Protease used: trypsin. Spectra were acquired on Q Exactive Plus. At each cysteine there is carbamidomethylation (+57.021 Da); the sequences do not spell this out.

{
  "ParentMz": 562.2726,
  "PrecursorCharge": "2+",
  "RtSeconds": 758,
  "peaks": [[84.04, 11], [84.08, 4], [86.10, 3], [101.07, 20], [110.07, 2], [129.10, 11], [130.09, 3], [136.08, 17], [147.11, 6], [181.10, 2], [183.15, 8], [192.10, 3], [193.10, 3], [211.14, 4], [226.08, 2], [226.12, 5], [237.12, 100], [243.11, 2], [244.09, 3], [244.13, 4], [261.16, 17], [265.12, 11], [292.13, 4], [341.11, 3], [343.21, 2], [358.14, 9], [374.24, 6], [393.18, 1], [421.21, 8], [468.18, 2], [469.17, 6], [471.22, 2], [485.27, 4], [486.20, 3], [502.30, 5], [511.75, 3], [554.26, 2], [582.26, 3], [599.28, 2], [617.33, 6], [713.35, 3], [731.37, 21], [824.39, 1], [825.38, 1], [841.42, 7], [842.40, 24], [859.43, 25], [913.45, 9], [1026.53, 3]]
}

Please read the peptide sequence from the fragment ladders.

At charge 2+, a precursor m/z of 562.2726 gives a neutral mass of 1122.531 Da.

y series, reading in from the C-terminus, initial value water plus a proton (19.018):
y1 147.11: +128.09 = K
y2 261.16: +114.05 = N
y3 374.24: +113.08 = L/I
y4 502.30: +128.06 = Q
y5 617.33: +115.03 = D
y6 731.37: +114.04 = N
y7 859.43: +128.06 = Q
The last y ion falls 264.11 short of MH+, which corresponds to perhaps T + Y (order unknown)

b ladder, read from the N-terminal end, beginning with a proton (1.007):
b2 265.12: +264.11 = perhaps T + Y (order unknown)
b3 393.18: +128.06 = Q

Partial sequence: [264.11]QNDQLNK. Read L as L or I.

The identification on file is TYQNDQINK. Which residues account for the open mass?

TY accounts for the 264.11 gap (calc. 264.111).
Calculated mass 1122.531 Da; observed 1122.531 Da.

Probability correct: 0.99
What each peak is: y1 = 147.11, y2 = 261.16, y3 = 374.24, y4 = 502.30, y5 = 617.33, y6 = 731.37, y7 = 859.43, y8++ = 511.75, b2 = 265.12, b3 = 393.18, y1-H2O = 129.10, y1-NH3 = 130.09, y2-NH3 = 244.13, y4-NH3 = 485.27, y7-H2O = 841.42, y7-NH3 = 842.40, y7-H2O++ = 421.21, a2 = 237.12, int(QN) = 243.11, int(DQ) = 244.09, int(YQ) = 292.13, int(QND) = 358.14, int(NDQI) = 471.22, int(QNDQ) = 486.20, Q-NH3 immonium = 84.04, K-NH3 immonium = 84.08, L/I immonium = 86.10, Q immonium = 101.07, Y immonium = 136.08